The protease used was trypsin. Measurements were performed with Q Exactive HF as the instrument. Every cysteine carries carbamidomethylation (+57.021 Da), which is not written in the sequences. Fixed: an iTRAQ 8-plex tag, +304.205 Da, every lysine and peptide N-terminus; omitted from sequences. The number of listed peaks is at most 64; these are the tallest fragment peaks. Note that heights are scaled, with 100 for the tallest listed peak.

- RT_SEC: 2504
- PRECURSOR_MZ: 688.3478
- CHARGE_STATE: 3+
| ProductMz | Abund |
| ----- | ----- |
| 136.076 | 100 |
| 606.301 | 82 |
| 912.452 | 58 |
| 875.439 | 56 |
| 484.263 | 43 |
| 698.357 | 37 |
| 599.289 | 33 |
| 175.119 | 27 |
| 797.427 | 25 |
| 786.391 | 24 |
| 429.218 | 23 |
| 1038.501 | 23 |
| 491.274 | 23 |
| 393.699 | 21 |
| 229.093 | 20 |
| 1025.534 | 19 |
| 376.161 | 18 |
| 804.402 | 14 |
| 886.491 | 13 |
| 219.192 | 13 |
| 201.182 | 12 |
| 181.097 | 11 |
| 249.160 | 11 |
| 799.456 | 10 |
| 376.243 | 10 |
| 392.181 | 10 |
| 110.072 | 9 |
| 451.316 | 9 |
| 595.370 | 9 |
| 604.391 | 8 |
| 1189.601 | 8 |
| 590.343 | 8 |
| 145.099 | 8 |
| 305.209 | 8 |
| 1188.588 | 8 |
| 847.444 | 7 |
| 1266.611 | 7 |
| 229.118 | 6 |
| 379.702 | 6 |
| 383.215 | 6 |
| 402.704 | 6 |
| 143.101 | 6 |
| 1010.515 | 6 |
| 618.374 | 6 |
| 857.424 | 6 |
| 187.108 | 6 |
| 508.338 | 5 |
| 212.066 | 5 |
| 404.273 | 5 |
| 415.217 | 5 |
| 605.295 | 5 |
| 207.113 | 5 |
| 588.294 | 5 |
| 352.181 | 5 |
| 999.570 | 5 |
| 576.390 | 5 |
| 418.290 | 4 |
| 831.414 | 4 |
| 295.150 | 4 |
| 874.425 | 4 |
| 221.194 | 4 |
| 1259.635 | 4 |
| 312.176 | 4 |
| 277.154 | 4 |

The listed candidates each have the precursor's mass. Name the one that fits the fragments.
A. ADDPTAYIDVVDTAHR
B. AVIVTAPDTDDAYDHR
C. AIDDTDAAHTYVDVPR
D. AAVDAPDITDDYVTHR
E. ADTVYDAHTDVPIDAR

Candidate A, ADDPTAYIDVVDTAHR. Matched fragment ions of the b and y series: 18 for A, 3 for B, 2 for C, 4 for D and 5 for E.

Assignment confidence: 0.99
Labelled peaks: Imm-Y at 136.08; b3 at 606.30; y8 at 912.45; b6 at 875.44; y4 at 484.26; y6 at 698.36; y5 at 599.29; y1 at 175.12; y7 at 797.43; b5-H2O at 786.39; b7 at 1038.50; b2 at 491.27; y9 at 1025.53; b5 at 804.40; int. YI-CO at 249.16; b1 at 376.24; int. YID at 392.18; Imm-H at 110.07; y10 M+1 at 1189.60; tag ion at 305.21; y10 at 1188.59; a6 at 847.44; b9 at 1266.61; int. ID at 229.12; y3 at 383.22; b6-H2O at 857.42; int. VVDT at 415.22; b3-H2O at 588.29; y2-NH3 at 295.15; y11 at 1259.64; y2 at 312.18; int. YI at 277.15